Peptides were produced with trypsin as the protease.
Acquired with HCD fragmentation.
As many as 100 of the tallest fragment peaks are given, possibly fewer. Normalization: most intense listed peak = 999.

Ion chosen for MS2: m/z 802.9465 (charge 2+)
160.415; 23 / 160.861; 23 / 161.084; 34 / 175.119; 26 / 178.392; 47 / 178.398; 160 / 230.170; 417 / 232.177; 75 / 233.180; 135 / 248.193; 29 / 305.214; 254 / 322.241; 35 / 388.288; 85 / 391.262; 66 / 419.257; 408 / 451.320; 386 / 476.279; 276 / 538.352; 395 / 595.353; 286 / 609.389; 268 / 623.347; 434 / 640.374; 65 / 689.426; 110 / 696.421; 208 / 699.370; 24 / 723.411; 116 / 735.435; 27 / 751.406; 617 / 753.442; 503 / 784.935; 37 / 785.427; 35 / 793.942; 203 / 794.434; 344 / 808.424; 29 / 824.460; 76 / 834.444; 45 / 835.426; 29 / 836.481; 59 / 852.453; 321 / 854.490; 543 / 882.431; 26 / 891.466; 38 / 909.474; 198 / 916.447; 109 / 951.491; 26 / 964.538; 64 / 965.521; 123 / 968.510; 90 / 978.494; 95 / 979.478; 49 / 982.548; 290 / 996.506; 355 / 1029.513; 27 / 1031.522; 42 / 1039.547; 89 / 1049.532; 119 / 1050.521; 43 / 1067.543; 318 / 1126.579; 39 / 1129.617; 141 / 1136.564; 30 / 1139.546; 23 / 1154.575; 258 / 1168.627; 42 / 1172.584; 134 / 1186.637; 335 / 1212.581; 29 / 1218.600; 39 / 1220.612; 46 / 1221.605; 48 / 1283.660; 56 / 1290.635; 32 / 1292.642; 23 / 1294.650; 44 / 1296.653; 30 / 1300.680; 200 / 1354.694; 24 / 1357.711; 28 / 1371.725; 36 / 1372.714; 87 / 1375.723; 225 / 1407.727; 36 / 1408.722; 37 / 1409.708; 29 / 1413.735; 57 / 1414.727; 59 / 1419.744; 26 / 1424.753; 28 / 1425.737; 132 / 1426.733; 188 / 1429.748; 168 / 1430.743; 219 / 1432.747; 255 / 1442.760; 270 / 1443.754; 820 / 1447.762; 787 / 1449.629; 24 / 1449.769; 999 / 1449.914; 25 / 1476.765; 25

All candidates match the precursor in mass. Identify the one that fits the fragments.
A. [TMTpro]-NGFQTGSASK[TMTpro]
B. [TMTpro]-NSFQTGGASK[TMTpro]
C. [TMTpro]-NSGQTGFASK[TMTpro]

Choice A, [TMTpro]-NGFQTGSASK[TMTpro]. Count the b and y ions that match: 18 for A, 8 for B and 8 for C.

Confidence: almost certain
Matched peaks: [(305.21, "cleaved tag"), (391.26, "a1"), (419.26, "b1"), (451.32, "y1"), (476.28, "b2"), (538.35, "y2"), (595.35, "a3"), (609.39, "y3"), (623.35, "b3"), (696.42, "y4"), (723.41, "a4"), (735.44, "y5-18"), (751.41, "b4"), (753.44, "y5"), (793.94, "precursor-18(2+)"), (794.43, "precursor-17(2+)"), (824.46, "a5"), (834.44, "b5-18"), (835.43, "b5-17"), (836.48, "y6-18"), (852.45, "b5"), (854.49, "y6"), (891.47, "b6-18"), (909.47, "b6"), (964.54, "y7-18"), (965.52, "y7-17"), (968.51, "a7"), (978.49, "b7-18"), (979.48, "b7-17"), (982.55, "y7"), (996.51, "b7"), (1039.55, "a8"), (1049.53, "b8-18"), (1050.52, "b8-17"), (1067.54, "b8"), (1126.58, "a9"), (1129.62, "y8"), (1136.56, "b9-18"), (1154.58, "b9"), (1168.63, "y9-18"), (1186.64, "y9")]